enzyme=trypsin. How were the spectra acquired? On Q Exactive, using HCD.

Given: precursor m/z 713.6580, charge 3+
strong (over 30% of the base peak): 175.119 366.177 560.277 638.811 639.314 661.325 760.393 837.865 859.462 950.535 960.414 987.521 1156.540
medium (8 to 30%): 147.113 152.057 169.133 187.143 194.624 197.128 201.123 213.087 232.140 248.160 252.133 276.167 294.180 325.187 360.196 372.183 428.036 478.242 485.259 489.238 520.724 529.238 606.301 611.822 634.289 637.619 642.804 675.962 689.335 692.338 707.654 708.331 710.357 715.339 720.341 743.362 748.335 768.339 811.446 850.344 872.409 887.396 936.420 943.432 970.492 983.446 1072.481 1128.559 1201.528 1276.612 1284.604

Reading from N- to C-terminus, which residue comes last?
Residue: arginine (R).

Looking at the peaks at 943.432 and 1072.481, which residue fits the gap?
The step is 129.049; glutamate (E) has residue mass 129.043 and matches it.

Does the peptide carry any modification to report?
No reportable modification.

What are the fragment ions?
175.12 [y1 +R], 276.17 [y2 +T], 478.24 [y4 +MA], 606.30 [y5 +Q], 743.36 [y6 +H], 372.18 [y6(2+)], 872.41 [y7 +E], 943.43 [y8 +A], 1072.48 [y9 +E], 1201.53 [y10 +E], 837.87 [y15(2+)], 887.40 [y16(2+) +V], 637.62 [y17(3+) +H], 675.96 [y18(3+) +D], 366.18 [b3 +IDH], 768.34 [b7], 634.29 [b12(2+)], 201.12 [a2], 707.65 [parent-H2O(3+)]

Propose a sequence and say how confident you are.
IDHVDGMAVEEAEHQMATR
Probability: 99%